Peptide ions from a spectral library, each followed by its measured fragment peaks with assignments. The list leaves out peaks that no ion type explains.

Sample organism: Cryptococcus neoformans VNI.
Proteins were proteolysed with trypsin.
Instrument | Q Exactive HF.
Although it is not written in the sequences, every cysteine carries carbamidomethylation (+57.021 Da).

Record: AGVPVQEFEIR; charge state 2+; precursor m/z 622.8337
70.066	23	imm(P)
72.081	100	imm(V)
86.097	17	imm(L/I)
101.071	2	a(2)
102.055	3	imm(E)
120.081	8	imm(F)
129.066	2	b(2)
129.102	8	int. GV-CO
157.097	3	int. GV
169.133	24	int. VP-CO
175.119	8	y(1)
197.128	31	int. VP
200.139	4	a(3)
228.134	17	b(3)
243.133	3	int. EI
288.202	14	y(2)
325.186	15	b(4)
396.258	3	a(5)
417.244	3	y(3)
424.254	2	b(5)
454.230	2	int. PVQE
509.271	73	y(8)++
558.805	3	y(9)++
559.307	3	y(9)++ iso1
564.311	6	y(4)
693.355	9	y(5)
730.338	3	int. PVQEFE
821.413	8	y(6)
1017.536	2	y(8)
Chance of being right: 99%

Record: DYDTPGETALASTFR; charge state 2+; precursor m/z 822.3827
70.066	36	imm(P)
74.060	12	imm(T)
86.097	85	imm(L/I)
120.081	14	imm(F)
136.076	45	imm(Y)
155.081	9	int. PG
175.119	14	y(1)
189.087	15	int. ST
217.082	83	int. DT
251.102	85	a(2)
279.098	58	b(2)
284.124	10	int. PGE
322.186	10	y(2)
376.112	10	b(3)-H2O
394.124	93	b(3)
423.235	15	y(3)
456.208	11	int. PGETA
477.161	21	b(4)-H2O
495.171	100	b(4)
510.265	23	y(4)
566.290	10	y(11)-H2O++
575.297	53	y(11)++
581.304	27	y(5)
625.821	19	y(12)++
694.386	13	y(6)
765.423	13	y(7)
Chance of being right: 99%